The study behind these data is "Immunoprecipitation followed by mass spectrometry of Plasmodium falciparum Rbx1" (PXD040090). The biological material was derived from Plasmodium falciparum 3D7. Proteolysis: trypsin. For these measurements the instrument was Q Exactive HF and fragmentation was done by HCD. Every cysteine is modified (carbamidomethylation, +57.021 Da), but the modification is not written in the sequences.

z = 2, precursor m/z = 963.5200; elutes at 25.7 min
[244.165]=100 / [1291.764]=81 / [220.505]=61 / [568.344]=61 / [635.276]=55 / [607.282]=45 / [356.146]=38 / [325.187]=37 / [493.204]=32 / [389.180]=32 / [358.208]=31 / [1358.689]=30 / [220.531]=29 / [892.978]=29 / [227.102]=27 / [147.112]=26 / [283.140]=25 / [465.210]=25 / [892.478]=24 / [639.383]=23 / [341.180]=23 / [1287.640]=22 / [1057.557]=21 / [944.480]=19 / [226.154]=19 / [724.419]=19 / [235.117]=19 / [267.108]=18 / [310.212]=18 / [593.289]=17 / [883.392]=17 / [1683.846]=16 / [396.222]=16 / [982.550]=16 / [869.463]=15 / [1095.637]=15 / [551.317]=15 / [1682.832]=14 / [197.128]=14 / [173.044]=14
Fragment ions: y1 at 147.11 | PV internal at 197.13 | y2-H2O at 226.15 | PE internal at 227.10 | HP internal at 235.12 | y2 at 244.17 | EH internal at 267.11 | PVL internal at 310.21 | PLN internal at 325.19 | y3-NH3 at 341.18 | PEE internal at 356.15 | y3 at 358.21 | APLN internal at 396.22 | PEEH internal at 493.20 | y5-NH3 at 551.32 | y5 at 568.34 | a6 at 607.28 | b6 at 635.28 | y6 at 639.38 | y8 at 869.46 | y16++ at 892.48 | y16++ isotope at 892.98 | b9 at 944.48 | y9 at 982.55 | b10 at 1057.56 | y10 at 1095.64 | b12 at 1287.64 | y12 at 1291.76 | b13 at 1358.69
What it could be: {"AAPEEHPVLLTEAPLNPK": 0.99}
Modified residues: none
Calculated mass: 1925.0258 Da
Mass error: -0.2 ppm
Matched intensity: 77%
Bonds covered: 10 of 17
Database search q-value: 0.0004
From protein: Actin-1 (ACT1, Q8I4X0)
Residues: 97-114
Species: Plasmodium falciparum